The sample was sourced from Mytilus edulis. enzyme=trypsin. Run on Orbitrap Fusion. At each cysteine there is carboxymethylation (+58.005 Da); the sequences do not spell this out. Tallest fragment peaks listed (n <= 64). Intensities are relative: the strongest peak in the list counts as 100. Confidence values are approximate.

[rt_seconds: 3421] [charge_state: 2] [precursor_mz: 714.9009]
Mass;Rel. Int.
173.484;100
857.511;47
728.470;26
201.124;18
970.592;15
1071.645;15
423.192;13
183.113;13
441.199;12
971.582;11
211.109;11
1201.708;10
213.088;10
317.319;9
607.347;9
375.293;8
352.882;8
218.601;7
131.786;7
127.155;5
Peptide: EVETIEGVQALLK - 90%
Modifications: none
Formula: C63H109N15O22
Calculated monoisotopic mass: 1427.7872 Da
Intensity explained: 41%
Measured neutral mass: 1427.787 Da
Residues the ladder does not order: E1-E3, G7-K13
Assignments: {"y(7)": 728.470, "y(8)": 857.511, "y(9)": 970.592, "y(10)": 1071.645, "b(2)-H2O": 211.109, "b(4)-H2O": 441.199, "a(2)": 201.124}